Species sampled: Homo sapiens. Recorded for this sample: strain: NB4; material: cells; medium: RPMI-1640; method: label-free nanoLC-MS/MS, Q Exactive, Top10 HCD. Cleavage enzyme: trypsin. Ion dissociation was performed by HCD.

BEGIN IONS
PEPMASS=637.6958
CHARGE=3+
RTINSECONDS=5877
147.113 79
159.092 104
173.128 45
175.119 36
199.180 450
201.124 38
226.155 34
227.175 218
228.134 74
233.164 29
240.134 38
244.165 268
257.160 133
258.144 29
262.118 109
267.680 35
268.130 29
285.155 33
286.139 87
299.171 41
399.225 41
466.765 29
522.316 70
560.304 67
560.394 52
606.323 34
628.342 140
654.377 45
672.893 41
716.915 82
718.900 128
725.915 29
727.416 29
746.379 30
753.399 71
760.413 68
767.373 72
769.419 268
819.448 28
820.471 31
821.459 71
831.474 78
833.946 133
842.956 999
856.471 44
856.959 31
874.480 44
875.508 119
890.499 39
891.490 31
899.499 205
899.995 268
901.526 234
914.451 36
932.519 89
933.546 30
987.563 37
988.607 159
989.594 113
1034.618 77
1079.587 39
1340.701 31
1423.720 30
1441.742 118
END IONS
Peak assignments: [(147.11, "y1"), (199.18, "a2"), (226.16, "y2-H2O"), (227.18, "b2"), (244.17, "y2"), (262.12, "internal FN"), (466.77, "b8 2+"), (606.32, "y5"), (654.38, "y11 2+"), (718.90, "y12 2+"), (753.40, "y6"), (760.41, "y13-H2O 2+"), (769.42, "y13 2+"), (833.95, "y14-H2O 2+"), (842.96, "y14 2+"), (874.48, "b15-NH3 2+"), (890.50, "y15-H2O 2+"), (899.50, "y15 2+"), (900.00, "y15 2+ iso1"), (932.52, "b8")]
Putative IDs:
- ILFTEATRILFFNTPK: 0.99
Monoisotopic mass: 1910.0666 Da
Precursor mass error: -0.5 ppm
Backbone bonds with an ion: 10 of 15
Neutral mass: 1910.066 Da
Residues whose order the peaks leave open: A6-R8, F12-T14